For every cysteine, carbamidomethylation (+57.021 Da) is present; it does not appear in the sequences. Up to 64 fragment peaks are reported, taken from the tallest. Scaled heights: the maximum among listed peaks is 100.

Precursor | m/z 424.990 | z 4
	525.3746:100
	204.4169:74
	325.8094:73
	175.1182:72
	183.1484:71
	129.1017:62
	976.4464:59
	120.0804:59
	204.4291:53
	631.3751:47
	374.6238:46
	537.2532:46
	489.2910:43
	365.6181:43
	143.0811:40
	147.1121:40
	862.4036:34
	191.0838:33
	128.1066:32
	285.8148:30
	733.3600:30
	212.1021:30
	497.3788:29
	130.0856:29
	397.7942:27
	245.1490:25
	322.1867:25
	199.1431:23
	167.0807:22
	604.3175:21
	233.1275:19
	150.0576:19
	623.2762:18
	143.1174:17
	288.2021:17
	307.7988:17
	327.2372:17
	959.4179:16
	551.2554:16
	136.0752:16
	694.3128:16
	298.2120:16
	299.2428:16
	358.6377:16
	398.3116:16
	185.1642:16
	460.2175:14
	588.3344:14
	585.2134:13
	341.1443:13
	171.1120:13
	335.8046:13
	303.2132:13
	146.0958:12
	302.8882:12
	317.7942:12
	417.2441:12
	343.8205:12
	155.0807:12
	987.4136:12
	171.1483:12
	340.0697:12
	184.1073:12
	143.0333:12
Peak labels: 175.12 is y1; 303.21 is y2; 489.29 is y3; 245.15 is y3²⁺; 604.32 is y4; 733.36 is y5; 862.40 is y6; 976.45 is y7; 537.25 is y8²⁺; 327.24 is b3; 525.37 is b5; 959.42 is y7-NH3; 299.24 is a3; 497.38 is a5; 298.21 is internal VVV; 341.14 is internal PNE; 585.21 is internal PNEED
Putative peptide: KVVVVVPNEEDWKR
Probability correct: 0.99
Modified residues: none
Elemental formula: C77H125N21O22
Share of listed intensity explained: 31%
Bond coverage: 10 of 13
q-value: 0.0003
Source protein: Heterogeneous nuclear ribonucleoprotein U-like protein 2 (Hnrnpul2, Q00PI9)
Observed mass: 1695.931 Da

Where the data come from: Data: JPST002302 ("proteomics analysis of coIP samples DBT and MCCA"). Taxon: Mus musculus. Sample details: treatment: anti-DBT antibody pull-down. Digestion: trypsin. Instrument and fragmentation method: Q Exactive, HCD.